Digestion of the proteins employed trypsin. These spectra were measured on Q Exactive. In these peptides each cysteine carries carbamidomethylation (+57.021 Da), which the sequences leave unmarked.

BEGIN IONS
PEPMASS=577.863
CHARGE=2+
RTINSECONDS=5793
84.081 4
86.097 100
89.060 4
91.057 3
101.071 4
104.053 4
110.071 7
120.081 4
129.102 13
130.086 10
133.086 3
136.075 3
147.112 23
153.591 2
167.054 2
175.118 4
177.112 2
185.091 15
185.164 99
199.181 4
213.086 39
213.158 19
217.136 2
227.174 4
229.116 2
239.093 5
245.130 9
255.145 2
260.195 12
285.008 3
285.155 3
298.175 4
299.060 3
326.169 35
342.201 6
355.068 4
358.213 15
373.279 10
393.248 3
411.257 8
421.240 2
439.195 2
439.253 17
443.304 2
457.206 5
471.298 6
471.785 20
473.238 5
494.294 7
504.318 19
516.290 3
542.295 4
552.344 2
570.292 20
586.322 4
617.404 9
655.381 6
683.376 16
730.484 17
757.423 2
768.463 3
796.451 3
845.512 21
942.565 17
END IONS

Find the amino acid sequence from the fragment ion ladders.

Neutral mass 1153.711 Da (precursor m/z 577.863, 2+).

y series (read from the C-terminus; start 19.018, water plus a proton):
y1 147.112: +128.094 = K
y2 260.195: +113.083 = L/I
y3 373.279: +113.084 = L/I
y4 504.318: +131.039 = M
y5 617.404: +113.086 = L/I
y6 730.484: +113.080 = L/I
y7 845.512: +115.028 = D
y8 942.565: +97.053 = P
Intact peptide (MH+) less the final y ion: 212.15 = perhaps L/I + V (order unknown)

Partial sequence: [gap 212.15]PDLLMLLK. Mass does not tell L from I, so L stands for either.

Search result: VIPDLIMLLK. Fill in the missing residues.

212.15 = VI (calculated 212.152)
Its calculated mass is 1153.714 Da, and the precursor gives 1153.711.

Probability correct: 99%
Fragment assignments: imm K-NH3 = 84.081; imm L/I = 86.097; imm M = 104.053; y1-H2O = 129.102; y1-NH3 = 130.086; y1 = 147.112; int(PD-CO) = 185.091; a2 = 185.164; int(LI-CO) = 199.181; int(PD) = 213.086; b2 = 213.158; int(IM-CO) = 217.136; int(LI) = 227.174; int(DL) = 229.116; int(IM) = 245.130; y2 = 260.195; int(IPD) = 326.169; int(DLI) = 342.201; int(LIM) = 358.213; y3 = 373.279; int(IPDL) = 439.253; int(LIML) = 471.298; y8²⁺ = 471.785; int(DLIM) = 473.238; y4 = 504.318; int(PDLIM) = 570.292; y5 = 617.404; int(PDLIML) = 683.376; y6 = 730.484; y7 = 845.512; y8 = 942.565